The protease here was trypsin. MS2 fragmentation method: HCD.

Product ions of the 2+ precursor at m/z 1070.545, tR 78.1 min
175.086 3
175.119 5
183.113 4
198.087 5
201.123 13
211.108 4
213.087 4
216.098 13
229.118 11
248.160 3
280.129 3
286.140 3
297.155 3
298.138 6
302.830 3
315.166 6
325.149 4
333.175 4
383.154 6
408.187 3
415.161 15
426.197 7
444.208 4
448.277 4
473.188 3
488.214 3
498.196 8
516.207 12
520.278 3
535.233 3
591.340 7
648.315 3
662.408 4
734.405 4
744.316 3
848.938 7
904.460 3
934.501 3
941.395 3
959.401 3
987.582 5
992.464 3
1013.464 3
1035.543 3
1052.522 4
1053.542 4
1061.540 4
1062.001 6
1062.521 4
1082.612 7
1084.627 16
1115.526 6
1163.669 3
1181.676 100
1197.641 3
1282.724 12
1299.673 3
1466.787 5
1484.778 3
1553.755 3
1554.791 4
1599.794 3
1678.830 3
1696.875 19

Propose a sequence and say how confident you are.
EVSQPDW[+15.9949]TPPPEVTLSLTK - 90%

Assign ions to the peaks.
248.160: y2 +TK | 448.277: y4 +SL | 662.408: y6 +TL | 987.582: y9 +PEV | 1084.627: y10 +P | 1181.676: y11 +P | 591.340: y11++ | 1282.724: y12 +T | 1484.778: y13 +W[+15.9949] | 1696.875: y15 +PD | 848.938: y15++ | 229.118: b2 +EV | 444.208: b4 +SQ | 959.401: b8 | 1163.669: y11-H2O | 1466.787: y13-H2O | 904.460: y16-NH3++ | 211.108: b2-H2O | 298.138: b3-H2O | 426.197: b4-H2O | 941.395: b8-H2O | 201.123: a2 | 1061.540: precursor-H2O++ | 198.087: int(SQ-H2O) | 213.087: int(PD) | 216.098: int(SQ) | 297.155: int(VSQ-H2O) | 315.166: int(VSQ) | 415.161: int(PDW[+15.9949]) | 516.207: int(PDW[+15.9949]T) | 520.278: int(PPPEV)

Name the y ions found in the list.
y2, y4, y6, y9, y10, y11, y12, y13 and y15.